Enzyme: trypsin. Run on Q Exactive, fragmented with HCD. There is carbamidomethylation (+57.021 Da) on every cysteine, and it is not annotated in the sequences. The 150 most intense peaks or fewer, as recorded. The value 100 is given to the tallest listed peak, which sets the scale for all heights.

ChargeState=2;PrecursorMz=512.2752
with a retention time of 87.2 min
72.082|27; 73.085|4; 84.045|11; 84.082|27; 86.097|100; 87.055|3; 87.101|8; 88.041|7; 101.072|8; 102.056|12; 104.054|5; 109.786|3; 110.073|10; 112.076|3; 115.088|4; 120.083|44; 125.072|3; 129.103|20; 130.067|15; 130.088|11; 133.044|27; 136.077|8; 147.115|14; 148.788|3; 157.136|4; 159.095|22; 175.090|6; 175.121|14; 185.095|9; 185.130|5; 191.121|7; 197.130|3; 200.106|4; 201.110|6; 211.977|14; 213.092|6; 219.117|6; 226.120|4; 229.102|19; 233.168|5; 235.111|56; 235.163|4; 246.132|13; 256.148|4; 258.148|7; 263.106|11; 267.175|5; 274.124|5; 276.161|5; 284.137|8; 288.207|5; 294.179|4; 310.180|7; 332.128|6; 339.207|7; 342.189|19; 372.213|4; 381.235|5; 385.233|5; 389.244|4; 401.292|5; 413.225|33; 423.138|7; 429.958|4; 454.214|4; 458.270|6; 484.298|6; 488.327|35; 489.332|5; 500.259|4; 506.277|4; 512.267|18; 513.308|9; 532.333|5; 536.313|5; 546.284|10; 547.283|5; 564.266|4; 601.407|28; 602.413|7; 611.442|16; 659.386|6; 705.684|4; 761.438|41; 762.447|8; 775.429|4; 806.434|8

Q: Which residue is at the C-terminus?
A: R, arginine.

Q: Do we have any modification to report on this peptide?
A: The answer is no.

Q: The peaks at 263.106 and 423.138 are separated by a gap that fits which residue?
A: It works out to 160.032, which fits cysteine (C) with carbamidomethylation (residue mass 160.031).

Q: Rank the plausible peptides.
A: DFCISLLR, confident, 99%

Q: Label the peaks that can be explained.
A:
y1: 175.121
y2: 288.207
y3: 401.292
y4: 488.327
y5: 601.407
y6: 761.438
b2: 263.106
b3: 423.138
a1: 88.041
a2: 235.111
immonium L/I: 86.097
immonium F: 120.083
immonium C(cam): 133.044
immonium L/I M+1: 87.101
y4 M+1: 489.332
y5 M+1: 602.413
y6 M+1: 762.447

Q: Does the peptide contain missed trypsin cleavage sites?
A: Missed cleavages: none.

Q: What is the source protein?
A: Integrator complex subunit 3 (INTS3, Q68E01), residues 235 to 242.